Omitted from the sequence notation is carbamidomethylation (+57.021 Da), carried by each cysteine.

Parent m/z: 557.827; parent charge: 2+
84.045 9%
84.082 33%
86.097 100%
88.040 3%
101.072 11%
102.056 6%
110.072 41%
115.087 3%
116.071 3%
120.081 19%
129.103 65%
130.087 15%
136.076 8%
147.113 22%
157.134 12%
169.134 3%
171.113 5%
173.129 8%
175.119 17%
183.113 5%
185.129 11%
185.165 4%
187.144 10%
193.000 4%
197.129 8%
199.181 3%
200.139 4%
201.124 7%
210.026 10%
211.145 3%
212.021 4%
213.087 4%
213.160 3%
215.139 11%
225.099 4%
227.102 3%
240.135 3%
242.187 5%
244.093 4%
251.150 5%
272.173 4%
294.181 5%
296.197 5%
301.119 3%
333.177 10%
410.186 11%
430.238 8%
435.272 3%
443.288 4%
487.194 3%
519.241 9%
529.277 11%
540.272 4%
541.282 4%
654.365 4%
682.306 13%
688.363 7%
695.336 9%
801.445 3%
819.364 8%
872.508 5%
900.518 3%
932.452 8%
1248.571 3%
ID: LTVLSGPSGVGK - 90%
Elemental formula: C49H87N13O16
Theoretical neutral mass: 1113.6394 Da
Share of listed intensity explained: 44%
Backbone bonds with an ion: 4 of 11
Protein match: Guanylate kinase (gmk, A0ABY3ZAW0)
Species: Streptomyces rimosus
Neutral mass: 1113.639 Da
Order taken from the database: L1-T2, S5-G11
Explained peaks: imm. L/I 86.097 | y1-H2O 129.103 | imm. K-NH3 84.082 | y1 147.113 | y1-NH3 130.087 | b2 215.139 | a2 187.144 | b2-H2O 197.129 | y8 688.363 | b3-H2O 296.197 | y9 801.445 | y10 900.518

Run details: Species of origin: Streptomyces rimosus subsp. rimosus. Sample conditions: material: cells. Protein cleavage by trypsin. The spectra were recorded on Q Exactive HF. Where isotope peaks gave a fragment's charge, it was converted to its singly charged m/z.